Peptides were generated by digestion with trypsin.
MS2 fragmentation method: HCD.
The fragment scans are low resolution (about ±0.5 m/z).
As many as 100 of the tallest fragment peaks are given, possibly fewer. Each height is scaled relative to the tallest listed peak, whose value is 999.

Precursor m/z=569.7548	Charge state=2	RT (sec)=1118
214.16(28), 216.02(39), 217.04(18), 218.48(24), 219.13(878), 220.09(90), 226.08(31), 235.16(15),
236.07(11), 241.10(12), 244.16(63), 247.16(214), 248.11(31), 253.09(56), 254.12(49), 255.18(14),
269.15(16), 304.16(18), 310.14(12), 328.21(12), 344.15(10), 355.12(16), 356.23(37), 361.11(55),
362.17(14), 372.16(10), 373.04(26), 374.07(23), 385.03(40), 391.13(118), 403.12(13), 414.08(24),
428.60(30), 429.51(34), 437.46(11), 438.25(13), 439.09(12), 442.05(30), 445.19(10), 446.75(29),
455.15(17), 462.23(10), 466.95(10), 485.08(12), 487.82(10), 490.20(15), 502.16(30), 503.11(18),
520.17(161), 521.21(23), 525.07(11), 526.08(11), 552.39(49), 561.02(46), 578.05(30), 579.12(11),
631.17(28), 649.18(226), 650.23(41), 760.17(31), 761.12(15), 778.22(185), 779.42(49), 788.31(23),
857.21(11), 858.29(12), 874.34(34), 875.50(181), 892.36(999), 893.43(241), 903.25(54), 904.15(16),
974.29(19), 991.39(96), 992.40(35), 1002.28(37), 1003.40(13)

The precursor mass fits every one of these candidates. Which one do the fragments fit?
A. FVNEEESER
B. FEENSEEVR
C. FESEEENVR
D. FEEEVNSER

A: FVNEEESER. The counts of b and y ions that match are 11 for A, 4 for B, 1 for C and 4 for D.

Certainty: 99%
Peak labels:
m/z 219.13: a2
m/z 247.16: b2
m/z 361.11: b3
m/z 362.17: b3 isotope
m/z 373.04: y3-H2O
m/z 391.13: y3
m/z 446.75: y7++
m/z 502.16: y4-H2O
m/z 520.17: y4
m/z 521.21: y4 isotope
m/z 631.17: y5-H2O
m/z 649.18: y5
m/z 650.23: y5 isotope
m/z 760.17: y6-H2O
m/z 761.12: y6-H2O isotope
m/z 778.22: y6
m/z 779.42: y6 isotope
m/z 874.34: y7-H2O
m/z 892.36: y7
m/z 893.43: y7 isotope
m/z 991.39: y8
m/z 992.40: y8 isotope